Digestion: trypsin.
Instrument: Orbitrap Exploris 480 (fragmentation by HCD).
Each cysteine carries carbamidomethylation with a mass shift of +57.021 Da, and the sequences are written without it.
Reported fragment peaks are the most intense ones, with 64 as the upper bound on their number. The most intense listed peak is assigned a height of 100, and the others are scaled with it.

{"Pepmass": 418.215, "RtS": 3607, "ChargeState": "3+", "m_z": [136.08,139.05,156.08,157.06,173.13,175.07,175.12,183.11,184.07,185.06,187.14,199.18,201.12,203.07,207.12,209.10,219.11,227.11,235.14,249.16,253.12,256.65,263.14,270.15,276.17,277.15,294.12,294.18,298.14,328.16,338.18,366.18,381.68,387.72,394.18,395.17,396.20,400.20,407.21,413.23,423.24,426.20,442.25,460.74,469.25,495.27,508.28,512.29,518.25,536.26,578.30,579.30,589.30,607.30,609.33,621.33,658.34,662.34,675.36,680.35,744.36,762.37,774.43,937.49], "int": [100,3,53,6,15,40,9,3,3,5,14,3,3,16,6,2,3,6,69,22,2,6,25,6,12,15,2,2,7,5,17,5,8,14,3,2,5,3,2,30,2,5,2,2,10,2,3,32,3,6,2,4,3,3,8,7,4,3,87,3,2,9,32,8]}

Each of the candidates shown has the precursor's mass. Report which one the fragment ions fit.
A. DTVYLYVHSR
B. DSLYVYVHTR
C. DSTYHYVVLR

B, DSLYVYVHTR. b and y ions matched: 5 for A, 13 for B and 2 for C.

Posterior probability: 99%
Peak assignments: 175.12 [y1 +R], 276.17 [y2 +T], 413.23 [y3 +H], 207.12 [y3++], 512.29 [y4 +V], 256.65 [y4++], 675.36 [y5 +Y], 338.18 [y5++], 774.43 [y6 +V], 387.72 [y6++], 937.49 [y7 +Y], 469.25 [y7++], 203.07 [b2 +DS], 396.20 [y3-NH3], 495.27 [y4-NH3], 658.34 [y5-NH3], 460.74 [y7-NH3++], 185.06 [b2-H2O], 298.14 [b3-H2O], 175.07 [a2], 173.13 [internal-SL-CO], 183.11 [internal-SL-H2O], 201.12 [internal-SL], 235.14 [internal-YV-CO], 249.16 [internal-LY-CO], 263.14 [internal-YV], 277.15 [internal-LY], 400.20 [internal-YVH], 426.20 [internal-YVY], 136.08 [imm. Y]